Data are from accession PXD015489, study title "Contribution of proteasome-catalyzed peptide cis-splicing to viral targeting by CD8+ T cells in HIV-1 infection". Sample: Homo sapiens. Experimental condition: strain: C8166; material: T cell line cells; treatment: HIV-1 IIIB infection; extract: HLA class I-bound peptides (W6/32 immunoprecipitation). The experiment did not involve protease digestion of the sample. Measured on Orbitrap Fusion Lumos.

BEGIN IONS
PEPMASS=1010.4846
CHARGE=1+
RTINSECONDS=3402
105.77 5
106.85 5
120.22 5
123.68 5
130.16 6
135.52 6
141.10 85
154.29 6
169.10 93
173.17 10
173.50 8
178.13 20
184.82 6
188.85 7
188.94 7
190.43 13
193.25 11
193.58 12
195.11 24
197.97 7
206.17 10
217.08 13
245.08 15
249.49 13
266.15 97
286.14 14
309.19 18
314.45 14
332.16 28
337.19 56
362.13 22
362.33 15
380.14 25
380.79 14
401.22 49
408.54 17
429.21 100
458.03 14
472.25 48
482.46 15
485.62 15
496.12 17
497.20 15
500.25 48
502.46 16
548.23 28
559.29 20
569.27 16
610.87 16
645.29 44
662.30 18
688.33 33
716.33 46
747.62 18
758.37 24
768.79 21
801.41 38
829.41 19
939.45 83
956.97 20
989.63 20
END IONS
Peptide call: APPAYSELY - 0.99
Chemical formula: C48H67N9O15 | Calculated monoisotopic mass: 1009.4757 Da | Explained intensity: 61% | Cleavages seen: 7 of 8 | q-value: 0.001 | Taxon: Homo sapiens | Precursor neutral mass: 1009.477 Da | Order taken from the database: S6-E7
Fragment matches: 141.10 = a2+, 169.10 = b2+, 266.15 = b3+, 309.19 = a4+, 332.16 = internal PAY, 337.19 = b4+, 362.13 = internal YSE-H2O, 380.14 = internal YSE, 429.21 = internal PPAY, 472.25 = a5+, 500.25 = b5+, 548.23 = internal PAYSE, 569.27 = b6-H2O+, 645.29 = internal PPAYSE, 688.33 = a7+, 716.33 = b7+, 801.41 = a8+, 829.41 = b8+, 939.45 = y8+